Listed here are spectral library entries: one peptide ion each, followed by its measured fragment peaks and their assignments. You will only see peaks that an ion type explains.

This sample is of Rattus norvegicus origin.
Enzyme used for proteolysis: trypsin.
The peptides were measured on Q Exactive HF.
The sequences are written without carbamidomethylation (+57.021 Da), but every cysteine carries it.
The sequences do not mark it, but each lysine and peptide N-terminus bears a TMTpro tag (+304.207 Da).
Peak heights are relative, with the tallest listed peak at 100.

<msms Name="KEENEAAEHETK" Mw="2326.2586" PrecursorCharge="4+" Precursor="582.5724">
<masses>110.071 239.114 249.098 267.109 305.214 409.738 451.319 498.304 552.367 663.401 681.410 818.469 866.556 947.512 1109.643 1210.695 1238.687 1309.724 1380.761 1481.811 1509.803 1646.863 1775.904 2327.262</masses>
<heights>91 5 5 13 13 13 33 5 50 10 43 14 6 5 9 11 47 38 55 10 100 19 21 50</heights>
<assignment>"Imm-H" "internal-EH-CO" "internal-EH-H2O" "internal-EH" "intact tag" "y4^2+" "y1" "b3^2+" "y2" "y3-H2O" "y3" "y4" "b2" "y5" "b4" "a5" "b5" "b6" "b7" "a8" "b8" "b9" "b10" "precursor"</assignment>
</msms>
Confidence: 99%

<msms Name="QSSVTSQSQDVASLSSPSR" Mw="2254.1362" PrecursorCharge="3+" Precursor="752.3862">
<masses>171.076 175.119 189.087 198.087 216.098 244.093 317.145 331.125 342.177 359.204 429.209 433.273 446.235 459.183 502.295 520.305 533.267 579.341 589.326 607.337 646.352 678.410 688.395 706.405 733.384 786.410 789.442 804.420 807.452 876.473 894.484 903.489 994.547 1000.502 1004.533 1018.516 1022.543 1091.564 1109.575 1128.562 1129.549 1146.574 1215.595 1233.606 1334.647 1344.634 1352.660 1361.666 1448.697</masses>
<heights>6 9 4 5 19 5 4 16 13 19 3 14 23 4 4 10 38 4 23 42 23 14 20 83 63 6 20 100 84 26 24 43 4 4 12 53 29 11 19 4 7 23 3 38 9 4 14 5 6</heights>
<assignment>"internal-TS-H2O" "y1" "internal-TS" "internal-SQ-H2O" "internal-SQ" "internal-QD" "internal-TSQ" "internal-SQD" "y3-NH3" "y3" "y4-NH3" "b1" "y4" "internal-QSQD" "b2-H2O" "b2" "y5" "a3" "b3-H2O" "b3" "y6" "a4" "b4-H2O" "b4" "y7" "y8-H2O" "b5-H2O" "y8" "b5" "b6-H2O" "b6" "y9" "a7" "y10-H2O" "b7-H2O" "y10" "b7" "b8-H2O" "b8" "y11-H2O" "y11-NH3" "y11" "y12-H2O" "y12" "b10-H2O" "y13-NH3" "b10" "y13" "y14"</assignment>
</msms>
Confidence: 99%